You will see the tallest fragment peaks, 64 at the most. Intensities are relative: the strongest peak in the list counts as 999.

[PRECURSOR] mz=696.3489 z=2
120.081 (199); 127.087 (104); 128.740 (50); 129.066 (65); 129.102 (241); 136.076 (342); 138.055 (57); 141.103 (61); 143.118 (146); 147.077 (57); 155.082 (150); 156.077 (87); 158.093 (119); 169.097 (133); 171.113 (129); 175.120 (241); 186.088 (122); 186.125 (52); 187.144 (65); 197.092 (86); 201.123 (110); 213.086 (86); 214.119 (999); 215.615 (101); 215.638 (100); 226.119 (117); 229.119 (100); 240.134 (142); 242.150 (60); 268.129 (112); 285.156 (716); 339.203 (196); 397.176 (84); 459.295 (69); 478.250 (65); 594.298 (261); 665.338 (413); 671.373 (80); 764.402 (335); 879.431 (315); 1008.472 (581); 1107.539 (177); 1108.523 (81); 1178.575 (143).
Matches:
1. VNAVEDVAGSFGAR (confidence 99%)
Matched intensity: 68%
Bond coverage: 8 of 13
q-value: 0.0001
Peaks accounted for: Imm-F at 120.08, internal AG at 129.07, internal AV-CO at 143.12, y1-NH3 at 158.09, internal AV at 171.11, y1 at 175.12, internal NA at 186.09, a2 at 186.13, b2-NH3 at 197.09, internal VE-CO at 201.12, b2 at 214.12, internal VE at 229.12, b3-NH3 at 268.13, b3 at 285.16, y6 at 594.30, y7 at 665.34, y8 at 764.40, y9 at 879.43, y10 at 1008.47, y11 at 1107.54, y12 at 1178.58

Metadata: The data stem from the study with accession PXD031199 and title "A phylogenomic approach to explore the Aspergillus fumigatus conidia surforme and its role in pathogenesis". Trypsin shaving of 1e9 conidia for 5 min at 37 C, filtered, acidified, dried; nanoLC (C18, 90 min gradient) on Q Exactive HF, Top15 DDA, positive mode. The sample: material: conidial surface peptides (trypsin shaving); medium: potato dextrose agar. enzyme=trypsin. MS used: Q Exactive HF.